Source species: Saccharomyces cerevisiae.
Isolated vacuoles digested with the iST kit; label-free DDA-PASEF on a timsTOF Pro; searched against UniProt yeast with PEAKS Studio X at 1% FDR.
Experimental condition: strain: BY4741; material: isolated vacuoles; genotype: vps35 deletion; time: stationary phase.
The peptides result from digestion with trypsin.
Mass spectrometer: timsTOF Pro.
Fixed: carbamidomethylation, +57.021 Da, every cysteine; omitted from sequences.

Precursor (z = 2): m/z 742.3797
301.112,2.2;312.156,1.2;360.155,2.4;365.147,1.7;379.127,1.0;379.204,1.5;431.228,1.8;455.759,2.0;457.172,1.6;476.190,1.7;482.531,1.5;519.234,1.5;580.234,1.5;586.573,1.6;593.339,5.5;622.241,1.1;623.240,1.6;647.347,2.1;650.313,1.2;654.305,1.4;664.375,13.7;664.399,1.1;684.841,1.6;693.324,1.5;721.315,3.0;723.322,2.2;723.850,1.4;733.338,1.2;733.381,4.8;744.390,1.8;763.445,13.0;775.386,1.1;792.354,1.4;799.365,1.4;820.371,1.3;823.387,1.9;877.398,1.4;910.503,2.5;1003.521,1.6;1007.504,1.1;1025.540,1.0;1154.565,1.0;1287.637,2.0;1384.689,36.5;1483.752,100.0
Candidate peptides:
- VPDFDFVATLFGR, probability 99%
Modified residues: none
Calculated mass: 1482.7507 Da
Mass error: -4.0 ppm
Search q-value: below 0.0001
Protein's organism: Saccharomyces cerevisiae
Residues the ladder does not order: T9-L10, F11-R13
Peak annotations: 1483.752 is prec; 1384.689 is y12; 664.375 is y6; 763.445 is y7; 593.339 is y5; 733.381 is prec-H2O^2; 721.315 is b6; 910.503 is y8; 360.155 is internal PDF; 647.347 is y6-NH3; 455.759 is y8^2; 1287.637 is y11; 693.324 is a6; 379.204 is y3; 820.371 is b7; 312.156 is b3; 1025.540 is y9